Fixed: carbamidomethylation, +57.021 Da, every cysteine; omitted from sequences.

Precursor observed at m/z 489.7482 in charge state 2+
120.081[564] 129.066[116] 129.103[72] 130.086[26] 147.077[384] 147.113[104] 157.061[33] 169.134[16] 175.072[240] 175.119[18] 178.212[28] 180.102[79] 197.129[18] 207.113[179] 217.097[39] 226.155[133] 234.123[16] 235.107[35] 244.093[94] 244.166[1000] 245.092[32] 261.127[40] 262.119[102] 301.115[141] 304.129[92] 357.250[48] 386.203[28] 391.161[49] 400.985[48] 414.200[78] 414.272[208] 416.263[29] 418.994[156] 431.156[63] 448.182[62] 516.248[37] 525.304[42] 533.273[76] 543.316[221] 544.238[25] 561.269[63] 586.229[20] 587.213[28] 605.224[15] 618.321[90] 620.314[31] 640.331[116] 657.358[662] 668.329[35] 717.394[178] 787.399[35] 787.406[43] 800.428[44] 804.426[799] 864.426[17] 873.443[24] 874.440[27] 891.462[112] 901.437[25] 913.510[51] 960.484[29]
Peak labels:
mz,ion
147.113,y1 +K
244.166,y2 +P
357.250,y3 +L
414.272,y4 +G
543.316,y5 +E
657.358,y6 +N
804.426,y7 +F
891.462,y8 +S
175.072,b2 +SS
129.103,y1-H2O
130.086,y1-NH3
226.155,y2-H2O
525.304,y5-H2O
640.331,y6-NH3
787.399,y7-NH3
873.443,y8-H2O
157.061,b2-H2O
304.129,b3-H2O
605.224,b6-NH3
147.077,a2
207.113,internal SF-CO
217.097,internal SF-H2O
234.123,internal FN-CO
235.107,internal SF
244.093,internal NE
262.119,internal FN
301.115,internal NEG
391.161,internal FNE
414.200,internal NEGL
448.182,internal FNEG
120.081,immonium F
874.440,y8-H2O isotope
Suggested sequence: SSFNEGLPK (prob. 0.99)
Modified residues: none
Elemental formula: C43H67N11O15
Theoretical neutral mass: 977.4818 Da
Mass error: +0.0 ppm
Precursor neutral mass: 977.482 Da
Stretches of unproven order: none

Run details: Species in the dataset: Spodoptera frugiperda and Trichoplusia ni. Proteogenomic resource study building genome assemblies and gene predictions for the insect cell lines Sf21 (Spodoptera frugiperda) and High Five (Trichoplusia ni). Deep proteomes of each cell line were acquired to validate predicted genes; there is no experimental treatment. Recorded for this sample: strain: High Five; material: cells; extract: tryptic peptides, high pH reversed-phase prefractionated; method: MaxQuant Andromeda peak list, HCD FTMS. Digestion was done with trypsin. Fragment m/z values are singly charged equivalents where a charge could be assigned, and as recorded otherwise.